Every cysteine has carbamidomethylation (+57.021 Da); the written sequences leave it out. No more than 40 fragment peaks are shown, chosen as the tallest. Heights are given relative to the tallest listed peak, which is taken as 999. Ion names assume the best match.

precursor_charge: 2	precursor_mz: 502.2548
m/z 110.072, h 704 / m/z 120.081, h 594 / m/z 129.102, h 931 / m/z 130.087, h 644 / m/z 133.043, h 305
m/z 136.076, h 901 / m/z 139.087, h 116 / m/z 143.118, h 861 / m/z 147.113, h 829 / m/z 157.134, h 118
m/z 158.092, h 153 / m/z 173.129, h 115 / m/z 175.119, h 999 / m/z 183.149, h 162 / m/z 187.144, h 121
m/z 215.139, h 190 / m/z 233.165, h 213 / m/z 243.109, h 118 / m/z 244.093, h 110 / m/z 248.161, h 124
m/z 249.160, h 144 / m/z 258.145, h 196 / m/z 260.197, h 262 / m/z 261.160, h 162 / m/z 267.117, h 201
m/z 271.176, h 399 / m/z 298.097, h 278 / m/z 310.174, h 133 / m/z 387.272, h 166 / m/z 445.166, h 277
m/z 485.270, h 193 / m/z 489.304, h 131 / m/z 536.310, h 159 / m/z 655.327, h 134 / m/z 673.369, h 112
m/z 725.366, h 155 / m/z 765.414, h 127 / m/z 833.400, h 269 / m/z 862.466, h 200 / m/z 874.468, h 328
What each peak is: y1 at 147.113, y4 at 536.310, y5 at 673.369, y6 at 833.400, y1-H2O at 129.102, y1-NH3 at 130.087, y2-H2O at 258.145, a2 at 143.118, internal CHF at 445.166, imm H at 110.072, imm F at 120.081, imm C(cam) at 133.043
Shortlist:
* GICHFLEK (near certain, 99%)
Explained intensity: 48%
Cleavages seen: 4 of 7
Observed mass: 1002.495 Da
Peptide ends: one end was not made by the enzyme

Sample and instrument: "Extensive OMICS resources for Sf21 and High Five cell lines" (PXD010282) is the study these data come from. Organisms in this study: Spodoptera frugiperda and Trichoplusia ni. The digesting enzyme was trypsin. Where isotope peaks gave a fragment's charge, it was converted to its singly charged m/z.